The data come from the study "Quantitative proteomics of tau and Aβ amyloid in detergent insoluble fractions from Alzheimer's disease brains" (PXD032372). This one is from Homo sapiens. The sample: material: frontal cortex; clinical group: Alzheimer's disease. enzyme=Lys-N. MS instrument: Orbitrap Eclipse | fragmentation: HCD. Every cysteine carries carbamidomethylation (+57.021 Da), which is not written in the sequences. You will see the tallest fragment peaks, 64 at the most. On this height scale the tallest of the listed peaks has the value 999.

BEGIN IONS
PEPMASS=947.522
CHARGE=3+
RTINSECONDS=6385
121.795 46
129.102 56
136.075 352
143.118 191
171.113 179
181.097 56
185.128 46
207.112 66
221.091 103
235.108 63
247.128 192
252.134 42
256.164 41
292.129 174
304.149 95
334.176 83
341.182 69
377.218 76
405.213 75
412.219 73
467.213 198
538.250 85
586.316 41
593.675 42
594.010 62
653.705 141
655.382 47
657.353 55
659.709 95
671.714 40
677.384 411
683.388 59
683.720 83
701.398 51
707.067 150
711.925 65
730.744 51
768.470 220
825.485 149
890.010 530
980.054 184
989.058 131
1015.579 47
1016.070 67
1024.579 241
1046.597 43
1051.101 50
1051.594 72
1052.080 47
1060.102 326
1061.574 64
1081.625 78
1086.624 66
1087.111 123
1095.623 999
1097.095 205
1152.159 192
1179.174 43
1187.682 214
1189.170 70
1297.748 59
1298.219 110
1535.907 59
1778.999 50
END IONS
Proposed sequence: KDAGTIAGLNVLRIINEPTAAAIAYGLD [firm]
Molecular formula: C126H210N34O40; Intensity explained: 74%; Protein: Heat shock cognate 71 kDa protein (HSPA8, P11142); Order not shown by the fragments: K1-I6, G8-R13, P18-T19, L27-D28
Peaks accounted for: 247.13 = y2, 304.15 = y3, 467.21 = y4, 538.25 = y5, 586.32 = b6, 657.35 = b7, 655.38 = b13^2+, 711.93 = b14^2+, 1535.91 = b15, 768.47 = b15^2+, 825.49 = b16^2+, 1779.00 = b17, 890.01 = b17^2+, 989.06 = b19^2+, 1024.58 = b20^2+, 1060.10 = b21^2+, 1095.62 = b22^2+, 1152.16 = b23^2+, 1187.68 = b24^2+, 980.05 = b19-H2O^2+, 1015.58 = b20-H2O^2+, 1016.07 = b20-NH3^2+, 1051.10 = b21-H2O^2+, 1051.59 = b21-NH3^2+, 1086.62 = b22-H2O^2+, 1087.11 = b22-NH3^2+, 1179.17 = b24-NH3^2+, 143.12 = int(GL-CO), 171.11 = int(GL), 185.13 = int(IA), 207.11 = int(AY-CO), 221.09 = int(YG), 235.11 = int(AY), 256.16 = int(AAI), 292.13 = int(AYG), 334.18 = int(YGL), 341.18 = int(PTAA), 405.21 = int(IAYG), 412.22 = int(PTAAA), 136.08 = immonium Y